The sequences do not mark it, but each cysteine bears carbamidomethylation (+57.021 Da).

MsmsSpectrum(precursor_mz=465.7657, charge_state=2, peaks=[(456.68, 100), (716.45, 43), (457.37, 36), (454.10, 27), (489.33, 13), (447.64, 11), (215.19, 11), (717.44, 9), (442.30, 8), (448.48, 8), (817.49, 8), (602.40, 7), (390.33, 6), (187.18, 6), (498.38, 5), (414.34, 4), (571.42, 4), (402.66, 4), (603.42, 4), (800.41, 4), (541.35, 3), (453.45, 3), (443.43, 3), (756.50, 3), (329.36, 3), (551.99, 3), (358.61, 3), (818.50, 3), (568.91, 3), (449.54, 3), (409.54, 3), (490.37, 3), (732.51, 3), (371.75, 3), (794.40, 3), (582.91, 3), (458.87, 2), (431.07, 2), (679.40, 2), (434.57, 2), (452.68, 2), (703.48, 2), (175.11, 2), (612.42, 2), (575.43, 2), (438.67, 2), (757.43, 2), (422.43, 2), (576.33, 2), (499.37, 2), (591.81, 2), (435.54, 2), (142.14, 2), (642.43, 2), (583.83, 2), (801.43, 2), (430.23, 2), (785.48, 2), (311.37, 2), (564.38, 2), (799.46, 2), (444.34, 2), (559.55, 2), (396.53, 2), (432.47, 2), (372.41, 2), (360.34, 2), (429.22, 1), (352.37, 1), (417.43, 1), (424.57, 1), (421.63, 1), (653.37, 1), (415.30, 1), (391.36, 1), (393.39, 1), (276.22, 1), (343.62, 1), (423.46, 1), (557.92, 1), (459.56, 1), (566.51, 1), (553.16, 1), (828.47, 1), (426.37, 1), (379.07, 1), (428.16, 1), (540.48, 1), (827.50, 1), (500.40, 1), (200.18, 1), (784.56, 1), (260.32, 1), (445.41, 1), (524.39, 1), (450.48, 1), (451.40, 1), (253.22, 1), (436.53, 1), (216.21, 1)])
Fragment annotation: 390.33 = y3 +NEK, 489.33 = y4 +V, 602.40 = y5 +L, 716.45 = y6 +N, 817.49 = y7 +T, 215.19 = b2 +IT, 329.36 = b3 +N, 442.30 = b4 +L, 541.35 = b5 +V, 800.41 = y7-NH3, 187.18 = a2, 414.34 = a4, 756.50 = a7, 456.68 = precursor-H2O++, 391.36 = y3 isotope, 443.43 = b4 isotope, 490.37 = y4 isotope, 717.44 = y6 isotope, 801.43 = y7-NH3 isotope, 818.50 = y7 isotope
Peptide matches:
  ITNLVNEK: 99%
Chemical formula: C40H71N11O14; Precursor mass error: -1.4 ppm; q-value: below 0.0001; Measured neutral mass: 929.517 Da; Stretches of unproven order: N6-K8

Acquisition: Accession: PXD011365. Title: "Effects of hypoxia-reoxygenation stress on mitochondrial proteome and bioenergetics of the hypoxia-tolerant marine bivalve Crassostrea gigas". Taxon: Magallana gigas. The sample: material: gill mitochondria; extract: phosphoprotein-enriched mitochondrial proteins. Proteolytic enzyme: trypsin. Fragment masses are of low resolution, good to about 0.5 m/z.